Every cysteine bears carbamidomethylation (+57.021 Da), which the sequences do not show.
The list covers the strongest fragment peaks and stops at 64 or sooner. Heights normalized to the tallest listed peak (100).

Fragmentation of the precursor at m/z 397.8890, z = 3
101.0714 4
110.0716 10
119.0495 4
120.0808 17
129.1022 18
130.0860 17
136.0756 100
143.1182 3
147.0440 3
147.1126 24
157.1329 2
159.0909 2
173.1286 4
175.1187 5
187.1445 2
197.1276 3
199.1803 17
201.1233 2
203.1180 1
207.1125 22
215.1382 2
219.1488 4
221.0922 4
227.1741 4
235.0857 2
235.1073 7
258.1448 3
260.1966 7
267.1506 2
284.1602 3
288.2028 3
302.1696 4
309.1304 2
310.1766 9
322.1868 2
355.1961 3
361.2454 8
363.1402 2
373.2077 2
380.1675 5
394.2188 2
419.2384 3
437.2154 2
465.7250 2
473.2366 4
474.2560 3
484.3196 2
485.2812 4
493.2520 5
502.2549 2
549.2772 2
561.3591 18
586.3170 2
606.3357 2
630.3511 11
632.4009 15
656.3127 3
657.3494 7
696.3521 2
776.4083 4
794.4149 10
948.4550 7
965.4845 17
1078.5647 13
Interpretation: IIGNHALYYK
Match probability: 0.99
Mods: none
Theoretical neutral mass: 1190.6448 Da
Mass error: +0.3 ppm
Explained intensity: 57%
Backbone bonds with an ion: 8 of 9
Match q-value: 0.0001
From protein: 26S proteasome non-ATPase regulatory subunit 13 (psmd13, Q7ZU69)
Position in protein: 167-176
Organism: Danio rerio
Precursor neutral mass: 1190.645 Da
Stretches of unproven order: G3-N4
Assignments:
| m/z | ion |
|---|---|
| 136.08 | Imm-Y |
| 147.11 | y1+ |
| 129.10 | y1-H2O+ |
| 199.18 | a2+ |
| 965.48 | y8+ |
| 130.09 | y1-NH3+ |
| 1078.56 | y9+ |
| 110.07 | Imm-H |
| 794.41 | y6+ |
| 310.18 | y2+ |
| 657.35 | y5+ |
| 948.46 | y8-NH3+ |
| 380.17 | int. GNHA |
| 473.24 | y3+ |
| 227.17 | b2+ |
| 322.19 | int. HAL |
| 309.13 | int. GNH |
| 586.32 | y4+ |
| 606.34 | b6+ |

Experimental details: The biological material was derived from Danio rerio. Experimental condition: material: larval heads. The digestion used trypsin. Instrument for these spectra: Q Exactive. Fragments with a clear isotope pattern were recalculated as singly charged ions.